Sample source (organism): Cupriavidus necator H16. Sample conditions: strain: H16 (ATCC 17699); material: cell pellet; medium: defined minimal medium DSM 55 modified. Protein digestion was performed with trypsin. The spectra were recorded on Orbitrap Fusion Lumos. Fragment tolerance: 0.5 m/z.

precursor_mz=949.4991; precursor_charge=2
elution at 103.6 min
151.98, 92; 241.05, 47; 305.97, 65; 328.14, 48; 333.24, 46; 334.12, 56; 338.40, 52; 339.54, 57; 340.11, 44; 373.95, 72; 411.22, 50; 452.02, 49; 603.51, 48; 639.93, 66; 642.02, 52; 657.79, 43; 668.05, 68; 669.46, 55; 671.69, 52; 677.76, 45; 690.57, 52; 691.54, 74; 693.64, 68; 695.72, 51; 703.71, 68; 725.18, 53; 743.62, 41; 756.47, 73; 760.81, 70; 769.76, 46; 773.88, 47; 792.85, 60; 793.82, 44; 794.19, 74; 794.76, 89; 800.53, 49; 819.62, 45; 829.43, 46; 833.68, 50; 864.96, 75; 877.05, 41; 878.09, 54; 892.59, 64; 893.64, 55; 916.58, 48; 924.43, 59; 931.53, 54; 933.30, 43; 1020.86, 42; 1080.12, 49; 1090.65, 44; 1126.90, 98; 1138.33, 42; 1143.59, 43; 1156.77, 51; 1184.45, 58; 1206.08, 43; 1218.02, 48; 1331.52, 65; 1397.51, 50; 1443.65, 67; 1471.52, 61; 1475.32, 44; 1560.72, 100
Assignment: [Gln->pyro-Glu]-QEVVQNGQTGTIEVVSVK
Conf.: fairly high, 90%
Modifications: cyclisation to pyroglutamate on the N-terminus
Molecular formula: C81H136N22O30
Theoretical neutral mass: 1896.9793 Da
Mass error: +2.3 ppm
Matched intensity: 8%
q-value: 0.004
Protein: Membrane protein (H16_A0993, Q0KCY5)
Location: 251-268
Protein's organism: Cupriavidus necator
Order not shown by the fragments: Q1-E2, V4-Q5, N6-T9, G10-V15, S16-K18
Matched peaks:
  333.24 y3
  931.53 y9
  1331.52 y13
  829.43 y16^2
  241.05 b2
  340.11 b3